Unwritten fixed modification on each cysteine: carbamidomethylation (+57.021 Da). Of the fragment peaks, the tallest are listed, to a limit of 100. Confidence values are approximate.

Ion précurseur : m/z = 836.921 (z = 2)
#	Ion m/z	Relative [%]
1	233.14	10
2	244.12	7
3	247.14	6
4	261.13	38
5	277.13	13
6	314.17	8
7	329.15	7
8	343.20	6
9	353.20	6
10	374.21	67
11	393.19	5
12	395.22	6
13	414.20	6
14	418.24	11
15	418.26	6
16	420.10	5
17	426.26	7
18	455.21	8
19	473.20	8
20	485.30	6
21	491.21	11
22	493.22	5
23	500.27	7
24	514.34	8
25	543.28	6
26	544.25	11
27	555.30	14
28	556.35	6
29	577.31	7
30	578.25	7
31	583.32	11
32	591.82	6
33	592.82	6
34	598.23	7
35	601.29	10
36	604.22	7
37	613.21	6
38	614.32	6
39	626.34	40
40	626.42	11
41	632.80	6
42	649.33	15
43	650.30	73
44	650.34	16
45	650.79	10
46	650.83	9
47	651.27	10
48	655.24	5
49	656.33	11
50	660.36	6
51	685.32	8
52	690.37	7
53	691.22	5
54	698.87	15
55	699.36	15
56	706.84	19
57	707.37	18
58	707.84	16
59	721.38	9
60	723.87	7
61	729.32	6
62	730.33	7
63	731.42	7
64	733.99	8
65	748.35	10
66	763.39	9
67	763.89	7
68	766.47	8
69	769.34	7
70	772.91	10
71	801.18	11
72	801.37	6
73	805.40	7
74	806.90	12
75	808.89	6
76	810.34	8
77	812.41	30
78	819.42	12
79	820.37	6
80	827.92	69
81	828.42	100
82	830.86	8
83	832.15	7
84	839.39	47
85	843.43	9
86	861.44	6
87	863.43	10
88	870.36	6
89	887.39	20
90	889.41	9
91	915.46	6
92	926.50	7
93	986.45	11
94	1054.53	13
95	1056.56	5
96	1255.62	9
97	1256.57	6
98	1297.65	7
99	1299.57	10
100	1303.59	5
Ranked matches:
1. EFVDKELWAHKDR (prob. 0.99)
Theoretical neutral mass: 1671.8369 Da
Matched intensity: 33%
Observed mass: 1671.827 Da
Fragment assignments: y3 418.24, y4 555.30, y5 626.34, y6 812.41, y8 1054.53, y9^2 591.82, y10 1297.65, y10^2 649.33, y11^2 698.87, b4 491.21, b6 748.35, b7 861.44, b10 1255.62, y11-NH3^2 690.37, y12-H2O^2 763.39, y12-NH3^2 763.89, b4-H2O 473.20, b5-H2O 601.29, b6-H2O 730.33, b7-H2O 843.43, precursor-H2O^2 827.92, precursor-NH3^2 828.42

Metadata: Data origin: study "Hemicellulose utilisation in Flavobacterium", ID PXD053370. organism=Flavobacterium sp. F52. Recorded for this sample: strain: DSM2064 (UW101); material: whole cells; medium: minimal A medium with xyloglucan. Digestion protease: trypsin. Spectra were acquired on Orbitrap Fusion.